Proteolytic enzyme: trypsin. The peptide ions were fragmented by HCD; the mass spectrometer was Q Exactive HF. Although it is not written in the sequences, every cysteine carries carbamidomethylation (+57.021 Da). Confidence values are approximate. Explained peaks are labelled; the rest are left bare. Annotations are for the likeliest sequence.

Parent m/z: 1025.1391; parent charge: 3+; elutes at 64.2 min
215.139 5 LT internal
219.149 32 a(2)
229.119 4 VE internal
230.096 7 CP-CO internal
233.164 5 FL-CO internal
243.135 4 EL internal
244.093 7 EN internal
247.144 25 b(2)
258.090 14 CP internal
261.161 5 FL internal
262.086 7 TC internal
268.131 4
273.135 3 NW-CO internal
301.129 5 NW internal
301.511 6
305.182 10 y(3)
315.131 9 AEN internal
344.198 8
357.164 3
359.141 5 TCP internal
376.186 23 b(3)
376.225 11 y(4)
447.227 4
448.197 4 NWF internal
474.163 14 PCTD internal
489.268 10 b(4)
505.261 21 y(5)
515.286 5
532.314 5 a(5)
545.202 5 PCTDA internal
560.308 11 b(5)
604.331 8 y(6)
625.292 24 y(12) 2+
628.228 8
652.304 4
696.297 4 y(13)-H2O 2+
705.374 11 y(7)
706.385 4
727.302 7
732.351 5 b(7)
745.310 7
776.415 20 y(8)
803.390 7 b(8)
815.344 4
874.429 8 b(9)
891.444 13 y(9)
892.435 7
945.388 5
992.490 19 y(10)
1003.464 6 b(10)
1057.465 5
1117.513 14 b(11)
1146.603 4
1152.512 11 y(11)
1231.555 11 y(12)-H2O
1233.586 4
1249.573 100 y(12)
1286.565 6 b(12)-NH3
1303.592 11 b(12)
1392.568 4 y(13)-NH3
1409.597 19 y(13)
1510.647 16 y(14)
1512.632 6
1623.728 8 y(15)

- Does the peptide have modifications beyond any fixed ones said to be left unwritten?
  Nope.

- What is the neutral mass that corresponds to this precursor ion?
  3072.395 Da; that is (m/z − 1.00728) times 3.

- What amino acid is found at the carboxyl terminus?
  Lysine, written K.

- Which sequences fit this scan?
  1. FVELAGDAAENWFLTCPCTDATVEAGTK (99%)

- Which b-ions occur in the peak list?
  b2, b3, b4, b5, b7, b8, b9, b10, b11 and b12.